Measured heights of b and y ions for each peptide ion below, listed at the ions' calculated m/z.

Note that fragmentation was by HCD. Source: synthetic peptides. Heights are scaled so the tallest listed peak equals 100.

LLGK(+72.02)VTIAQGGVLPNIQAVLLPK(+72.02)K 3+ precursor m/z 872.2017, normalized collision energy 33
(147.113 3) [y1] (227.175 4) [b2] (284.197 4) [b3]
(342.718 1) [b6^2] (347.229 8) [y2] (385.263 1) [y6^2]
(399.260 1) [b7^2] (434.779 3) [b8^2] (444.282 100) [y3]
(484.313 10) [b4] (484.811 1) [y8^2] (498.808 2) [b9^2]
(527.319 8) [b10^2] (555.830 3) [b11^2] (557.366 21) [y4]
(583.381 9) [b5] (605.364 1) [b12^2] (646.900 12) [y11^2]
(661.906 1) [b13^2] (670.450 15) [y5] (684.429 9) [b6]
(703.443 4) [y12^2] (710.432 1) [b14^2] (767.454 1) [b15^2]
(769.518 13) [y6] (797.513 10) [b7] (823.996 1) [b16^2]
(840.555 17) [y7] (868.550 6) [b8] (923.543 1) [b18^2]
(968.614 13) [y8] (996.609 5) [b9] (1053.630 2) [b10]
(1081.698 6) [y9] (1110.652 12) [b11] (1194.715 1) [y22^2]
(1195.741 4) [y10] (1209.720 8) [b12] (1292.794 33) [y11]
(1322.804 5) [b13] (1405.878 3) [y12] (1504.946 1) [y13]
(1533.900 1) [b15] (1561.968 1) [y14] (1618.989 1) [y15]
(1646.984 1) [b16] (1747.048 1) [y16]

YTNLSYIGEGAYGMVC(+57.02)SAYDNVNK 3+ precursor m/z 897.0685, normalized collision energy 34
(147.113 81) [y1] (261.156 43) [y2] (360.224 24) [y3]
(379.161 25) [b3] (474.267 53) [y4] (492.245 16) [b4]
(589.294 41) [y5] (742.341 23) [b6] (752.357 62) [y6]
(823.394 24) [y7] (910.427 65) [y8] (1070.457 100) [y9]
(1169.526 49) [y10] (1169.547 49) [b11] (1357.588 26) [y12]

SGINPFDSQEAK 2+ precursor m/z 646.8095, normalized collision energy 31
(145.061 5) [b2] (147.113 8) [y1] (218.150 11) [y2]
(258.145 33) [b3] (347.193 6) [y3] (372.188 13) [b4]
(412.693 1) [y7^2] (461.219 28) [y8^2] (469.241 1) [b5]
(475.251 3) [y4] (518.241 9) [y9^2] (562.283 18) [y5]
(616.309 2) [b6] (677.310 23) [y6] (731.336 1) [b7]
(818.368 1) [b8] (824.378 19) [y7] (921.431 100) [y8]
(946.427 1) [b9] (1035.474 28) [y9] (1075.469 1) [b10]
(1148.558 1) [y10]

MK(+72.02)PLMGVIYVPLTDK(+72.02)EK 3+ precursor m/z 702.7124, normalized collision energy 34
(147.113 11) [y1] (276.155 3) [y2] (332.164 7) [b2]
(415.219 3) [b7^2] (451.745 14) [y7^2] (476.271 8) [y3]
(542.301 6) [b4] (591.298 8) [y4] (673.341 4) [b5]
(692.346 17) [y5] (730.363 18) [b6] (805.430 8) [y6]
(829.431 39) [b7] (902.483 100) [y7] (942.515 21) [b8]
(1001.551 8) [y8] (1164.615 7) [y9]

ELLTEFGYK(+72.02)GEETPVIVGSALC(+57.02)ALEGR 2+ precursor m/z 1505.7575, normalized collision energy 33
(175.119 52) [y1] (232.140 100) [y2] (243.134 82) [b2]
(356.218 27) [b3] (361.183 60) [y3] (457.266 28) [b4]
(474.267 39) [y4] (545.304 65) [y5] (953.461 42) [b8]
(1033.510 56) [y10] (1857.938 26) [y18]

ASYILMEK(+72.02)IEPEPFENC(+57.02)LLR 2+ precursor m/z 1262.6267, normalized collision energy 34
(175.119 100) [y1] (288.203 21) [y2] (322.140 35) [b3]
(435.224 34) [b4] (548.308 15) [b5]

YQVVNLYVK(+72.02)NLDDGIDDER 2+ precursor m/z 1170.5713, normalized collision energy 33
(175.119 26) [y1] (292.129 26) [b2] (304.162 100) [y2]
(391.198 11) [b3] (419.188 33) [y3] (534.215 15) [y4]
(647.299 5) [y5] (704.321 85) [y6] (819.348 38) [y7]
(934.375 27) [y8] (1047.459 22) [y9] (1161.502 49) [y10]
(1361.618 67) [y11] (1460.686 54) [y12] (1623.750 54) [y13]
(1736.834 13) [y14] (1850.877 23) [y15]

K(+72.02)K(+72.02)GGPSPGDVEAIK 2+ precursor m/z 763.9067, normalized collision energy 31
(147.113 21) [y1] (260.197 10) [y2] (331.234 13) [y3]
(366.200 1) [y7^2] (401.239 62) [b2] (414.727 1) [y8^2]
(427.224 1) [b8^2] (458.261 22) [b3] (460.277 14) [y4]
(484.738 3) [b9^2] (506.769 1) [y10^2] (515.282 20) [b4]
(534.272 5) [b10^2] (535.280 1) [y11^2] (559.345 18) [y5]
(598.793 4) [b11^2] (634.312 3) [b12^2] (663.849 7) [y13^2]
(674.372 3) [y6] (690.854 1) [b13^2] (699.367 11) [b6]
(731.393 4) [y7] (796.420 1) [b7] (828.446 39) [y8]
(853.441 1) [b8] (915.478 4) [y9] (968.468 5) [b9]
(1012.531 24) [y10] (1067.537 3) [b10] (1069.552 24) [y11]
(1126.574 100) [y12] (1196.579 2) [b11] (1267.616 5) [b12]
(1326.690 9) [y13] (1380.701 2) [b13]

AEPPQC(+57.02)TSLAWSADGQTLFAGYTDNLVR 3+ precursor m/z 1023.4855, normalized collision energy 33
(175.119 21) [y1] (201.087 7) [b2] (274.187 8) [y2]
(298.140 2) [b3] (387.271 3) [y3] (395.193 2) [b4]
(501.314 37) [y4] (523.251 3) [b5] (616.341 10) [y5]
(683.282 5) [b6] (717.389 23) [y6] (871.361 3) [b8]
(880.452 20) [y7] (937.474 100) [y8] (984.445 14) [b9]
(1008.511 78) [y9] (1055.483 22) [b10] (1155.579 85) [y10]
(1241.562 17) [b11] (1268.663 24) [y11] (1328.594 3) [b12]
(1369.711 19) [y12] (1399.631 1) [b13] (1497.770 3) [y13]
(1554.791 4) [y14] (1571.679 1) [b15] (1669.818 2) [y15]
(1740.855 1) [y16]

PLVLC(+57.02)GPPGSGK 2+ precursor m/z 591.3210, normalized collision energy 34
(147.113 21) [y1] (204.134 5) [y2] (211.144 100) [b2]
(291.166 6) [y3] (310.213 44) [b3] (348.188 4) [y4]
(380.176 2) [y8^2] (423.297 7) [b4] (445.241 15) [y5]
(542.293 42) [y6] (583.327 3) [b5] (599.315 50) [y7]
(640.349 3) [b6] (737.401 2) [b7] (759.345 48) [y8]
(834.454 1) [b8] (872.429 50) [y9] (891.476 6) [b9]
(971.498 44) [y10] (1084.582 11) [y11]

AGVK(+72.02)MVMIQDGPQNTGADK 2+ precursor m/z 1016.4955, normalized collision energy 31
(129.066 1) [b2] (147.113 11) [y1] (228.134 13) [b3]
(262.140 20) [y2] (333.177 10) [y3] (390.198 35) [y4]
(428.250 92) [b4] (491.246 25) [y5] (559.291 93) [b5]
(605.289 24) [y6] (622.299 6) [y12^2] (658.359 79) [b6]
(733.348 1) [y7] (737.354 3) [y14^2] (789.400 46) [b7]
(802.874 1) [y15^2] (821.900 1) [b15^2] (830.400 34) [y8]
(887.422 100) [y9] (902.484 20) [b8] (902.932 3) [y16^2]
(1002.449 60) [y10] (1030.542 5) [b9] (1130.507 71) [y11]
(1145.569 5) [b10] (1202.591 2) [b11] (1243.591 71) [y12]
(1374.632 100) [y13] (1473.700 46) [y14] (1541.745 1) [b14]
(1604.741 33) [y15] (1770.851 2) [b17] (1804.857 2) [y16]

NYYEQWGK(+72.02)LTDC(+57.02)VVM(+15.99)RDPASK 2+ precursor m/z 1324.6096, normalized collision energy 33
(147.113 3) [y1] (234.145 28) [y2] (278.114 47) [b2]
(305.182 6) [y3] (402.235 100) [y4] (441.177 62) [b3]
(517.262 4) [y5] (570.219 26) [b4] (673.363 17) [y6]
(698.278 16) [b5] (820.398 13) [y7] (884.357 15) [b6]
(919.467 8) [y8] (941.379 7) [b7] (1141.495 8) [b8]
(1254.579 4) [b9] (1764.862 5) [y15]

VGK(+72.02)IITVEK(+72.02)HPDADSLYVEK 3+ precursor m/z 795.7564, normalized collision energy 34
(147.113 12) [y1] (157.097 9) [b2] (276.155 14) [y2]
(357.213 100) [b3] (375.224 14) [y3] (470.297 12) [b4]
(538.287 10) [y4] (625.361 2) [b10^2] (637.307 9) [y11^2]
(737.365 8) [y12^2] (738.403 3) [y6] (801.886 2) [y13^2]
(851.420 3) [y14^2] (901.944 14) [y15^2] (924.467 9) [y8]
(958.486 14) [y16^2] (1015.028 9) [y17^2] (1039.494 6) [y9]
(1136.547 56) [y10] (1273.606 16) [y11] (1473.722 5) [y12]
(1602.765 3) [y13]

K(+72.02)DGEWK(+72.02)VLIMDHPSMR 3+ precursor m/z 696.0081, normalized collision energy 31
(175.119 63) [y1] (316.150 71) [b2] (373.172 57) [b3]
(437.189 100) [y7^2] (444.709 16) [b6^2] (490.244 80) [y4]
(493.731 17) [y8^2] (494.243 19) [b7^2] (502.214 25) [b4]
(550.273 19) [y9^2] (599.807 18) [y10^2] (627.303 91) [y5]
(672.847 2) [b10^2] (688.294 33) [b5] (699.865 16) [y11^2]
(742.330 45) [y6] (792.905 19) [y12^2] (857.426 19) [y13^2]
(873.371 62) [y7] (885.937 2) [y14^2] (888.410 11) [b6]
(943.450 12) [y15^2] (986.455 40) [y8] (987.478 36) [b7]
(1099.539 45) [y9] (1198.607 33) [y10] (1398.723 5) [y11]